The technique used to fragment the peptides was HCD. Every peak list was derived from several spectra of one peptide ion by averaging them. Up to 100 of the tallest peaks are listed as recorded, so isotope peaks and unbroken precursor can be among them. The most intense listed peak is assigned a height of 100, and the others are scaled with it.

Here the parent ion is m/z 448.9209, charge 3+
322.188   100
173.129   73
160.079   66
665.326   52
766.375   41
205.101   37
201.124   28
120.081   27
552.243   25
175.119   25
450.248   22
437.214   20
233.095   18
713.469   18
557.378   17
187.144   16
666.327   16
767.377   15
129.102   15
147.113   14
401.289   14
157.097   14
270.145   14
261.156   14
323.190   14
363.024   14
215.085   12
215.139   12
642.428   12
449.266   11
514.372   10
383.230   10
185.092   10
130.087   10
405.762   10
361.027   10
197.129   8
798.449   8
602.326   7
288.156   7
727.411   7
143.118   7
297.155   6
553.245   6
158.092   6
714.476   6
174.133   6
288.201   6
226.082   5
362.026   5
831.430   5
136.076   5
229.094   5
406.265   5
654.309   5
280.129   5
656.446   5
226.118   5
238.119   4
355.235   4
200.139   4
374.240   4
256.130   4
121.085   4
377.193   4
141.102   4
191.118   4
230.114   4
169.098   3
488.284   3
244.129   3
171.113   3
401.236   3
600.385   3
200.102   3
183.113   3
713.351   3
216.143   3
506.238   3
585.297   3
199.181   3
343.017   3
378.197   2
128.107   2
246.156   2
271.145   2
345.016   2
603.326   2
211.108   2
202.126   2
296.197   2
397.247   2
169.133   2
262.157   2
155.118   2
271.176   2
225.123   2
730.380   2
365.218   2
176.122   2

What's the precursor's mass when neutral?
With 1.00728 as the proton mass, (m/z − 1.00728) × 3 = 1343.741 Da.

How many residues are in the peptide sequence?
Residue count: 12.

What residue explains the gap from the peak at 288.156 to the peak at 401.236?
The distance between the peaks is 113.080, which fits the residue mass of leucine or isoleucine (L/I), 113.084.

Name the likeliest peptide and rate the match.
SLSLITQNNINK [0.99]

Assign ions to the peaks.
y1 +K = 147.113; y2 +N = 261.156; y3 +I = 374.240; y4 +N = 488.284; y5 +N = 602.326; y6 +Q = 730.380; y7 +T = 831.430; b2 +SL = 201.124; b3 +S = 288.156; b4 +L = 401.236; y1-H2O = 129.102; y1-NH3 = 130.087; y2-NH3 = 244.129; y5-NH3 = 585.297; b2-H2O = 183.113; b3-H2O = 270.145; b4-H2O = 383.230; a2 = 173.129; a2 13C = 174.133; b2 13C = 202.126; y2 13C = 262.157; b3-H2O 13C = 271.145; y5 13C = 603.326

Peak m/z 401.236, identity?
At m/z 401.236 the ion is b4, which denotes the first 4 residues (SLSL), charge 1+.